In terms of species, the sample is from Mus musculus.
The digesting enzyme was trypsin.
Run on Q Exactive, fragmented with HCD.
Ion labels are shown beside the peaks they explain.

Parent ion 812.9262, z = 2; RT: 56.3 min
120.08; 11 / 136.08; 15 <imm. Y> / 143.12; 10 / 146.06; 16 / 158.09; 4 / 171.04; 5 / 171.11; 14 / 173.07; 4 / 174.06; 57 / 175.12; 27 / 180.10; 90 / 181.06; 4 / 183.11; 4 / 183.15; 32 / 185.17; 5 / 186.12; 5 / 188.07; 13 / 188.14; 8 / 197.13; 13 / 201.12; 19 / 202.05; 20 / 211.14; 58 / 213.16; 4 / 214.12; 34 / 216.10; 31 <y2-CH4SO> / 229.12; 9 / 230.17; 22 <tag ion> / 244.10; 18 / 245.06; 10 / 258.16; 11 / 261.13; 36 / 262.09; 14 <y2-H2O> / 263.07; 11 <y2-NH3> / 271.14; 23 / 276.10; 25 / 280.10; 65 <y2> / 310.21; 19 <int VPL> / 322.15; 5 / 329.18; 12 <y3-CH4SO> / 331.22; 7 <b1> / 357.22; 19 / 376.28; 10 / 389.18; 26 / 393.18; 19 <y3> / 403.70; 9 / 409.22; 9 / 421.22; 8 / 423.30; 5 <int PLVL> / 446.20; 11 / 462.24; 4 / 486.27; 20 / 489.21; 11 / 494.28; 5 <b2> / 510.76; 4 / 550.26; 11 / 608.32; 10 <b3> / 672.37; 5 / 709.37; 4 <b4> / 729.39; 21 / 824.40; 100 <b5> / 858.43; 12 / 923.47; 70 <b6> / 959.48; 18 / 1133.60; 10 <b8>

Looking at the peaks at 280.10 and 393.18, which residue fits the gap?
The gap comes to 113.08. The residue that fits is leucine or isoleucine (L/I), residue mass 113.08.

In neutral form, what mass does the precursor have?
Multiplying (m/z − 1.00728) by 2 gives a neutral mass of 1623.838 Da.

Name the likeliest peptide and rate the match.
(+229.16)-TYNTDVPLVLM(+15.99)N (prob. 0.99)

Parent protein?
UTP--glucose-1-phosphate uridylyltransferase (Ugp2, Q91ZJ5), residues 152 to 163.

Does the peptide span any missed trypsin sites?
No, none.

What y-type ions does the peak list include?
y2 and y3.

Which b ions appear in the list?
b1, b2, b3, b4, b5, b6 and b8.